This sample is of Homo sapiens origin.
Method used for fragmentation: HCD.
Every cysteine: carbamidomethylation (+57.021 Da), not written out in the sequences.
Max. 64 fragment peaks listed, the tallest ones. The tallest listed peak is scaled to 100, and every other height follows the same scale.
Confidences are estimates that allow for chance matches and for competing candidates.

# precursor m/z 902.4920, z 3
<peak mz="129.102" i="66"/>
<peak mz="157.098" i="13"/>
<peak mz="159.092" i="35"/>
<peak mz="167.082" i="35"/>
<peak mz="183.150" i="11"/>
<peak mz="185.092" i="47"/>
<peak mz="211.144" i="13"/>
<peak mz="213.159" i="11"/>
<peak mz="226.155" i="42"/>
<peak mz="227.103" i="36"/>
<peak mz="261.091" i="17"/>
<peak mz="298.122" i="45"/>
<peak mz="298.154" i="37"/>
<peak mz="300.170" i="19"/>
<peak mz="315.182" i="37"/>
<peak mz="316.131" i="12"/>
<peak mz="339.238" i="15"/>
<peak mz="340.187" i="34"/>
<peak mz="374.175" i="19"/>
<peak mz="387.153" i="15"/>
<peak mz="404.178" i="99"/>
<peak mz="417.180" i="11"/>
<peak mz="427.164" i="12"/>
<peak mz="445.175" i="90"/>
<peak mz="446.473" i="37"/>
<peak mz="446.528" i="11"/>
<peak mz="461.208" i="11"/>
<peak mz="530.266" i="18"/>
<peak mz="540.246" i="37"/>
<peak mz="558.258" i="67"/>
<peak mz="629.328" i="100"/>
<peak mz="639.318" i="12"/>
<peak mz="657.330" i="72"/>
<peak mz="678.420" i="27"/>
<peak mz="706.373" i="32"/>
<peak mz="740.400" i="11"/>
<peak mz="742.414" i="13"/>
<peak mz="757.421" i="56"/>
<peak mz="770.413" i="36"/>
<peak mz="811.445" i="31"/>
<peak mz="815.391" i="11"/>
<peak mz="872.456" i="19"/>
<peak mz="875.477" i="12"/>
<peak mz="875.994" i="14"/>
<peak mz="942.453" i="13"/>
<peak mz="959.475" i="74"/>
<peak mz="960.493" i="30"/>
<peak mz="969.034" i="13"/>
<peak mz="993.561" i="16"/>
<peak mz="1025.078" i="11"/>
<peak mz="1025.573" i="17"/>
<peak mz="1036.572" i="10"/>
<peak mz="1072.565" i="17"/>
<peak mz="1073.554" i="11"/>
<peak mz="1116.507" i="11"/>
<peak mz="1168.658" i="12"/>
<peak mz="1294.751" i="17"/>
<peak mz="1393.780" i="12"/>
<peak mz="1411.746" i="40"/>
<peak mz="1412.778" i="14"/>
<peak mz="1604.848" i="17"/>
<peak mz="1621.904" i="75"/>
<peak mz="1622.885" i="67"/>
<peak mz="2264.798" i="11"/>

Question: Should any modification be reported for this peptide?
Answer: No, there is none to report.

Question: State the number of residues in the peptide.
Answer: 24 residues long.

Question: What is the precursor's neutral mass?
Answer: That works out to 2704.454 Da: (m/z − 1.00728) × 3.

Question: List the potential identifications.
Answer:
  PSMELVLWKPLPELLSDKPKPSSN (prob. 98%)

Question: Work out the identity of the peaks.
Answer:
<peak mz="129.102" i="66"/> [none]
<peak mz="157.098" i="13"/> [a2]
<peak mz="159.092" i="35"/> [Imm-W]
<peak mz="167.082" i="35"/> [b2-H2O]
<peak mz="183.150" i="11"/> [int PL-CO]
<peak mz="185.092" i="47"/> [b2]
<peak mz="211.144" i="13"/> [int PL]
<peak mz="213.159" i="11"/> [int LV]
<peak mz="226.155" i="42"/> [int KP]
<peak mz="227.103" i="36"/> [int PE]
<peak mz="261.091" i="17"/> [int ME]
<peak mz="298.122" i="45"/> [b3-H2O]
<peak mz="298.154" i="37"/> [none]
<peak mz="300.170" i="19"/> [int LW]
<peak mz="315.182" i="37"/> [int WK]
<peak mz="316.131" i="12"/> [b3]
<peak mz="339.238" i="15"/> [int KPL]
<peak mz="340.187" i="34"/> [int LPE]
<peak mz="374.175" i="19"/> [int MEL]
<peak mz="387.153" i="15"/> [y4-NH3]
<peak mz="404.178" i="99"/> [y4]
<peak mz="417.180" i="11"/> [a4]
<peak mz="427.164" i="12"/> [b4-H2O]
<peak mz="445.175" i="90"/> [b4]
<peak mz="446.473" i="37"/> [none]
<peak mz="446.528" i="11"/> [none]
<peak mz="461.208" i="11"/> [int SMEL]
<peak mz="530.266" i="18"/> [a5]
<peak mz="540.246" i="37"/> [b5-H2O]
<peak mz="558.258" i="67"/> [b5]
<peak mz="629.328" i="100"/> [y6]
<peak mz="639.318" i="12"/> [b6-H2O]
<peak mz="657.330" i="72"/> [b6]
<peak mz="678.420" i="27"/> [none]
<peak mz="706.373" i="32"/> [y13++]
<peak mz="740.400" i="11"/> [y7-NH3]
<peak mz="742.414" i="13"/> [a7]
<peak mz="757.421" i="56"/> [y7]
<peak mz="770.413" i="36"/> [b7]
<peak mz="811.445" i="31"/> [y15++]
<peak mz="815.391" i="11"/> [none]
<peak mz="872.456" i="19"/> [y8]
<peak mz="875.477" i="12"/> [y16++]
<peak mz="875.994" i="14"/> [none]
<peak mz="942.453" i="13"/> [y9-NH3]
<peak mz="959.475" i="74"/> [y9]
<peak mz="960.493" i="30"/> [none]
<peak mz="969.034" i="13"/> [none]
<peak mz="993.561" i="16"/> [none]
<peak mz="1025.078" i="11"/> [y18++]
<peak mz="1025.573" i="17"/> [y18++ isotope]
<peak mz="1036.572" i="10"/> [none]
<peak mz="1072.565" i="17"/> [y10]
<peak mz="1073.554" i="11"/> [none]
<peak mz="1116.507" i="11"/> [none]
<peak mz="1168.658" i="12"/> [none]
<peak mz="1294.751" i="17"/> [none]
<peak mz="1393.780" i="12"/> [none]
<peak mz="1411.746" i="40"/> [y13]
<peak mz="1412.778" i="14"/> [none]
<peak mz="1604.848" i="17"/> [y15-NH3]
<peak mz="1621.904" i="75"/> [y15]
<peak mz="1622.885" i="67"/> [none]
<peak mz="2264.798" i="11"/> [none]

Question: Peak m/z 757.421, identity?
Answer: For m/z 757.421, the assignment is y7: the last 7 residues (KPKPSSN), charge 1+.

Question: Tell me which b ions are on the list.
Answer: b2, b3, b4, b5, b6 and b7.